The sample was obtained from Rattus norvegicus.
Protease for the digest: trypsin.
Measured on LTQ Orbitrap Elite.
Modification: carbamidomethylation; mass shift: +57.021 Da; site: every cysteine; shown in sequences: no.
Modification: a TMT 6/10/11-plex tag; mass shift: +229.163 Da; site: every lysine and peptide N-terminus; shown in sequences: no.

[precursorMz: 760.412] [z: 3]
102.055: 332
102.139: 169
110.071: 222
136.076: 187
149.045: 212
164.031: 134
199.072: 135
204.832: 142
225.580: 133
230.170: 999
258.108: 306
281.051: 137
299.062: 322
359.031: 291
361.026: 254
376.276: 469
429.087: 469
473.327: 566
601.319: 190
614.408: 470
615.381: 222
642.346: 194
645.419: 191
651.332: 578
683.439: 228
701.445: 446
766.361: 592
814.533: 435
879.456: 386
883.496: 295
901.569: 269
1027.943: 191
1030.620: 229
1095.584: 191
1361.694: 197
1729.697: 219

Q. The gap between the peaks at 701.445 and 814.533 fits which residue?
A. Here the gap is 113.088, a match for leucine or isoleucine (L/I) with its residue mass of 113.084.

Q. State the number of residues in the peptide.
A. Number of residues: 16.

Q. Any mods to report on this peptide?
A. No, none.

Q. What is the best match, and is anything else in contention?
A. GTLLSLSEQELLDCDK - 0.99

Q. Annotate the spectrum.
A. Imm-E at 102.055, tag ion at 230.170, internal EQ at 258.108, y1 at 376.276, a3 at 473.327, b4 at 614.408, y3 at 651.332, b5-H2O at 683.439, b5 at 701.445, y4 at 766.361, b6 at 814.533, y5 at 879.456, b7 at 901.569

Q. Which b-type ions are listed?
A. b4, b5, b6 and b7.

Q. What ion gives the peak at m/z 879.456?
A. For m/z 879.456, the assignment is y5: the last 5 residues (LDCDK), charge 1+.

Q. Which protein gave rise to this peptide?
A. Cathepsin F (Ctsf, Q499S6), residues 291 to 306.